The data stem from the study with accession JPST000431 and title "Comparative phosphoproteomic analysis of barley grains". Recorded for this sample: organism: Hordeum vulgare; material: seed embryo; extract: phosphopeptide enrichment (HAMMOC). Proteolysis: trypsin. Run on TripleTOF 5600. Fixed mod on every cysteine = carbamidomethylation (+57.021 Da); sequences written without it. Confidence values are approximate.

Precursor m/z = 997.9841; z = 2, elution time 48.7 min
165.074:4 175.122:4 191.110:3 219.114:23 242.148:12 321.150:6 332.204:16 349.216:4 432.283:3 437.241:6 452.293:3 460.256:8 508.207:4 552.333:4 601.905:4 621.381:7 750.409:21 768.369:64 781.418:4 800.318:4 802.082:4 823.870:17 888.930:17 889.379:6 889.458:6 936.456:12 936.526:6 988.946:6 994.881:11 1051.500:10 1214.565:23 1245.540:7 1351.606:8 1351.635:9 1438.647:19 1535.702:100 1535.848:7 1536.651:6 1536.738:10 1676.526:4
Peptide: AFLQPSHYDADEIAYVR
Posterior probability: 0.99
Molecular formula: C91H131N23O28
Calculated mass: 1993.9534 Da
Measured neutral mass: 1993.954 Da
Ion assignments: 621.38 is y5, 750.41 is y6, 1051.50 is y9, 1214.57 is y10, 1351.64 is y11, 1438.65 is y12, 1535.70 is y13, 768.37 is y13^2, 888.93 is y15^2, 219.11 is b2, 460.26 is b4, 1245.54 is b11, 823.87 is y14-NH3^2, 242.15 is internal LQ